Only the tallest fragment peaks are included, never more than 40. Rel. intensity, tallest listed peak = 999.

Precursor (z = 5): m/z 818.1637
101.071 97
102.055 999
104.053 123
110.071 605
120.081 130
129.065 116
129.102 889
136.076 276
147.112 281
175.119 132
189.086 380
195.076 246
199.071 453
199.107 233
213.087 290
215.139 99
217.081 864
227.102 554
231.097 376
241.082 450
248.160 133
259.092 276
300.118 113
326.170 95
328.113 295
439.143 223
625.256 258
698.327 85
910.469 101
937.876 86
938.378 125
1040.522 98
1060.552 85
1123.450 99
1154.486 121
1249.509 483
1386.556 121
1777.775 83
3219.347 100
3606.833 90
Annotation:
147.112	y1
248.160	y2
1249.509	y11
625.256	y11^2+
1386.556	y12
937.876	y16^2+
1123.450	y19^2+
259.092	b2
129.102	y1-H2O
241.082	b2-H2O
328.113	b3-H2O
1154.486	b10-H2O
102.055	a1
231.097	a2
189.086	int. ES-CO
199.071	int. ES-H2O
199.107	int. EP-CO
217.081	int. ES
227.102	int. EP
300.118	int. PSD
326.170	int. PEV
104.053	imm(M)
110.071	imm(H)
938.378	y16^2+ 13C
Peptide matches:
* EESEPEVKEDVIEKAELEEMEEVHPSDEEEEDATK 0.60

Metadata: The specimen is from Homo sapiens. Conditions of this sample: run type: fraction series; material: post-mortem brain tissue; clinical group: dementia; fraction: ERLIC fraction 18. Cleaved with trypsin. The fragments were produced by HCD.